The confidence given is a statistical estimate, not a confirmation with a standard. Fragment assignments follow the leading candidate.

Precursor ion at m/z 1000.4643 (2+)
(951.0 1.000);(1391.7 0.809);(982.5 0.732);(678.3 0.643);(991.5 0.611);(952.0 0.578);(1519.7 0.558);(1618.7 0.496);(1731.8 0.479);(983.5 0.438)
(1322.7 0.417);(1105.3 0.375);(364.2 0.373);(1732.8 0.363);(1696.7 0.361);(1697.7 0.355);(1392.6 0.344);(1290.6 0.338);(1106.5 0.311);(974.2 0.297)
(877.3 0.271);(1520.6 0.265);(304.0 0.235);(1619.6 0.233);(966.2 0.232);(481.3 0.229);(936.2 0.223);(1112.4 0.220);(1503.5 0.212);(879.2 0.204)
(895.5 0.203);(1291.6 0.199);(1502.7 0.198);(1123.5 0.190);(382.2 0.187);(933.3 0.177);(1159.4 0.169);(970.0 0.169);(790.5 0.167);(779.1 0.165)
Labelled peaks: 304.0: y2, 678.3: y6, 1105.3: y10, 1290.6: y12, 1391.7: y13, 1519.7: y14, 1618.7: y15, 1731.8: y16, 382.2: b3, 481.3: b4, 895.5: b8, 1123.5: b10, 1322.7: b12, 1696.7: b16, 1502.7: y14-NH3, 364.2: b3-H2O, 877.3: y8 or b8-H2O, 1106.5: y10 13C, 1291.6: y12 13C, 1392.6: y13 13C, 1503.5: y14-NH3 13C, 1520.6: y14 13C, 1619.6: y15 13C, 1697.7: b16 13C, 1732.8: y16 13C
Matches:
* HMLVQTGQNNAQGTTDER: secure, 99%
Modified residues: none
Molecular formula: C79H130N28O31S
Calculated monoisotopic mass: 1998.9178 Da
Matched intensity: 62%
Backbone bonds with an ion: 9 of 17
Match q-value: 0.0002
From protein: Non-specific serine/threonine protein kinase (CHLRE_02g088750v5, A0A2K3E138)
Species: Chlamydomonas reinhardtii
Measured neutral mass: 1998.914 Da
Order not fixed by the main ion series: H1-M2, G7-Q8, A11-Q12, G13-D16, E17-R18

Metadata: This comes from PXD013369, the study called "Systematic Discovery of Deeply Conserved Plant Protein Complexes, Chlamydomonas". The sample was obtained from Chlamydomonas reinhardtii. Sample conditions: run type: fraction series; strain: UTEX 2337 (cell wall-less); material: whole cells; extract: nuclear extract (CelLytic PN kit); method: size exclusion fractionation (BioSep-SEC-s4000), Orbitrap Fusion; fraction: 14. Proteins were digested with trypsin. Expect fragment mass errors of up to 0.5 m/z.